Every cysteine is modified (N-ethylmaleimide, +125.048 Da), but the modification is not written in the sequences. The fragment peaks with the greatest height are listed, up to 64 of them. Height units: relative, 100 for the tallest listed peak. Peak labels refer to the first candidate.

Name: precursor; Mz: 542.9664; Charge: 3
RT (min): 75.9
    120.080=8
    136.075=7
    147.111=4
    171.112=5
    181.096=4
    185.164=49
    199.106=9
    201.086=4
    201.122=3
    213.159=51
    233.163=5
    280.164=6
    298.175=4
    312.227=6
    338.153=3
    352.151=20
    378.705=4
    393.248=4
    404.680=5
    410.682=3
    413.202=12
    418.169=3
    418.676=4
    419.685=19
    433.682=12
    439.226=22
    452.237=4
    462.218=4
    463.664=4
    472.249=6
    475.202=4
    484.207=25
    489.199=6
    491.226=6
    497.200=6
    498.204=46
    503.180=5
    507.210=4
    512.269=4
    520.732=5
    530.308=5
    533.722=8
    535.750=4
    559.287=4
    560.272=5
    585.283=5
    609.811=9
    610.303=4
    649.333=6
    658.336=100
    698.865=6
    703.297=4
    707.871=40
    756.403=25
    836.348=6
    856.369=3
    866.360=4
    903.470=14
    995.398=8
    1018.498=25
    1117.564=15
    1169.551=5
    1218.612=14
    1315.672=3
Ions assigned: 147.111 [y1]; 393.248 [y3]; 530.308 [y4]; 756.403 [y6]; 378.705 [y6²⁺]; 903.470 [y7]; 452.237 [y7²⁺]; 1018.498 [y8]; 1117.564 [y9]; 559.287 [y9²⁺]; 1218.612 [y10]; 609.811 [y10²⁺]; 1315.672 [y11]; 658.336 [y11²⁺]; 439.226 [y11³⁺]; 707.871 [y12²⁺]; 472.249 [y12³⁺]; 213.159 [b2]; 312.227 [b3]; 649.333 [y11-H2O²⁺]; 698.865 [y12-H2O²⁺]; 185.164 [a2]; 171.112 [int(PT-CO)]; 181.096 [int(PT-H2O)]; 199.106 [int(PT)]; 201.122 [int(TV)]; 280.164 [int(VPT-H2O)]; 298.175 [int(VPT)]; 413.202 [int(PTVD)]; 489.199 [int(DFPE)]; 560.272 [int(PTVDF)]; 120.080 [immonium F]
Interpretation: LVVPTVDFPEHFVK [99%]
Modifications: none | Elemental formula: C79H119N17O20 | Precursor mass error: -2.7 ppm | Explained intensity: 66% | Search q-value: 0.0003 | Order taken from the database: L1-V2, P9-E10, F12-V13

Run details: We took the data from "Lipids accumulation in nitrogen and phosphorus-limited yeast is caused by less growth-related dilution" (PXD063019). Species listed for the study: Yarrowia lipolytica and Rhodotorula toruloides. Experimental condition: strain: IFO0880; material: cells; method: label-free data-dependent acquisition, Orbitrap Fusion Lumos. Enzyme: trypsin. Ions fragmented via HCD.